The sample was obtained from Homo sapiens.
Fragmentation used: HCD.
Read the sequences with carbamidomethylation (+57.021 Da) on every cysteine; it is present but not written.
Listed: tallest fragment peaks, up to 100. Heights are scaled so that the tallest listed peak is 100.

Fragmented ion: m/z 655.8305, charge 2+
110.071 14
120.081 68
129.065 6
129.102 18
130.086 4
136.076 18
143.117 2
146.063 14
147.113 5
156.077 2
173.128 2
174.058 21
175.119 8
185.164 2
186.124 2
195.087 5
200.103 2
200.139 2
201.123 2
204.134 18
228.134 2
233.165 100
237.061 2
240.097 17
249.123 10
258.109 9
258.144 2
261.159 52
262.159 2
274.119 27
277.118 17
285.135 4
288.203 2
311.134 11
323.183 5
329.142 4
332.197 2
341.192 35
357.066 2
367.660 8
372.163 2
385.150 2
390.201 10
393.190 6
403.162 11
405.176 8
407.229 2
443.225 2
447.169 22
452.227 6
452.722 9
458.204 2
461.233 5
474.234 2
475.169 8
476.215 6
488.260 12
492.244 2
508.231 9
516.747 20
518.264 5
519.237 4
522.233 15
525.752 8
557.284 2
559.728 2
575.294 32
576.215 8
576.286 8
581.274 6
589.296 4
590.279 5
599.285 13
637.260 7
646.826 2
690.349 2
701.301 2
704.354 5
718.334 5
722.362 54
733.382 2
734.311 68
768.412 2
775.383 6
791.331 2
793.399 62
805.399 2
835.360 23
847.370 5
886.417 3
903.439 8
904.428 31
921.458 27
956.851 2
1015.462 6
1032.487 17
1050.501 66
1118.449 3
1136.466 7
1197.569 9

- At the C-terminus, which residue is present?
  K = lysine.

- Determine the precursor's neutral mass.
  Applying (m/z − 1.00728) × 2 yields 1309.646 Da.

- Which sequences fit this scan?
  1) LFEQAFSFHGK (very high, 99%)

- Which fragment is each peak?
  147.113 = y(1); 204.134 = y(2); 341.192 = y(3); 488.260 = y(4); 575.294 = y(5); 722.362 = y(6); 793.399 = y(7); 921.458 = y(8); 461.233 = y(8)++; 1050.501 = y(9); 525.752 = y(9)++; 1197.569 = y(10); 599.285 = y(10)++; 261.159 = b(2); 390.201 = b(3); 518.264 = b(4); 589.296 = b(5); 129.102 = y(1)-H2O; 130.086 = y(1)-NH3; 186.124 = y(2)-H2O; 323.183 = y(3)-H2O; 557.284 = y(5)-H2O; 704.354 = y(6)-H2O; 775.383 = y(7)-H2O; 903.439 = y(8)-H2O; 904.428 = y(8)-NH3; 452.227 = y(8)-H2O++; 452.722 = y(8)-NH3++; 1032.487 = y(9)-H2O; 516.747 = y(9)-H2O++; 590.279 = y(10)-H2O++; 233.165 = a(2); 646.826 = prec-H2O++; 195.087 = HG internal; 200.103 = QA internal; 240.097 = EQ-H2O internal; 249.123 = FE-CO internal; 258.109 = EQ internal; 277.118 = FE internal; 285.135 = FH internal; 311.134 = EQA-H2O internal; 329.142 = EQA internal; 405.176 = FEQ internal; 476.215 = FEQA internal; 519.237 = FSFH internal; 110.071 = immonium H; 120.081 = immonium F

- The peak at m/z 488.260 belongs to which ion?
  Assignment for m/z 488.260: y(4), i.e. the last 4 residues (FHGK), charge 1+.